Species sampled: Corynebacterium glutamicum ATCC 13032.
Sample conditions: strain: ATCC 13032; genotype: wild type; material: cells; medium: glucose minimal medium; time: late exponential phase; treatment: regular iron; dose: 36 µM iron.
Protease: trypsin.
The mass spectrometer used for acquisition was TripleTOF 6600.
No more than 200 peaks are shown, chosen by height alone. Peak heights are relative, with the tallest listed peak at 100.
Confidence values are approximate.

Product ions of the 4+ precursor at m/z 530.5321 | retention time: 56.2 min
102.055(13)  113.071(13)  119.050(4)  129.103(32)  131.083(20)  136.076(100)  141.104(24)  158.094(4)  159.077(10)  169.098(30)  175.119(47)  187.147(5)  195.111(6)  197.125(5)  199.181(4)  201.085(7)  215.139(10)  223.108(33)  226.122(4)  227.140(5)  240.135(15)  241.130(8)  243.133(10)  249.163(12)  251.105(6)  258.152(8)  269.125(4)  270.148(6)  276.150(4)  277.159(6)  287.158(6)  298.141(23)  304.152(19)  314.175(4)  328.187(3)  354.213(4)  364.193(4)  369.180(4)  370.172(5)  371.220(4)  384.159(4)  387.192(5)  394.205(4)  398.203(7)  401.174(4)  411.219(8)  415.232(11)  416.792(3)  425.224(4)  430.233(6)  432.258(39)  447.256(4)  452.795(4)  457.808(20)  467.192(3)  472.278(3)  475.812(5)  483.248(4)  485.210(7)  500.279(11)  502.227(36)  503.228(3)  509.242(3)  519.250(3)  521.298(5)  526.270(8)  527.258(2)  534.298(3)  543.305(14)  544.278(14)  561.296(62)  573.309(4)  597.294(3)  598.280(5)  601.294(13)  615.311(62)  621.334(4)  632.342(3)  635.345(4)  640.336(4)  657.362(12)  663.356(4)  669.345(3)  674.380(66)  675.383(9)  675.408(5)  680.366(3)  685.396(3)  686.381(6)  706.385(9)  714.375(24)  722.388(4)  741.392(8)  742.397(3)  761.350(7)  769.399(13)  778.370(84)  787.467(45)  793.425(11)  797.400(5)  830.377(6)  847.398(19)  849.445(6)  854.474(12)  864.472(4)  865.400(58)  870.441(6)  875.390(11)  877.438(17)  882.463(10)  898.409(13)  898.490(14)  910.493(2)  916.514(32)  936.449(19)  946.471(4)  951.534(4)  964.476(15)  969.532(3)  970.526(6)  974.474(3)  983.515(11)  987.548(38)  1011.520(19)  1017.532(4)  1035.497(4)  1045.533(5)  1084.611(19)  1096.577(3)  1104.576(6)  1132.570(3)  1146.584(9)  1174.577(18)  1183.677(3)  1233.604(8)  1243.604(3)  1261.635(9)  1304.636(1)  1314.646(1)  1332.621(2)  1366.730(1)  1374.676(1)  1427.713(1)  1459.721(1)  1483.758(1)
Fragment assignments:
175.119  y1 +R
432.258  y3 +KE
561.296  y4 +E
674.380  y5 +I
787.467  y6 +I
916.514  y7 +E
987.548  y8 +A
1084.611  y9 +P
1183.677  y10 +V
714.375  y12²⁺ +ED
159.077  b2 +AS
411.219  b7²⁺
936.449  b8 +D
1035.497  b9 +V
1132.570  b10 +P
158.094  y1-NH3
415.232  y3-NH3
544.278  y4-NH3
657.362  y5-NH3
898.490  y7-H2O
969.532  y8-H2O
970.526  y8-NH3
534.298  y9-NH3²⁺
1314.646  b12-H2O
964.476  b17-NH3²⁺
131.083  a2
1104.576  a10
526.270  precursor-NH3⁴⁺
298.141  int. PAE
502.227  int. TRED
102.055  imm. E
136.076  imm. Y
503.228  int. TRED+i
675.383  y5+i
Putative peptide: ASYLTREDVPAEIIEKER 99%
Elemental formula: C92H151N25O32 | Theoretical neutral mass: 2118.0957 Da | Precursor mass error: +1.7 ppm | Explained intensity: 42% | Bond coverage: 12 of 17 | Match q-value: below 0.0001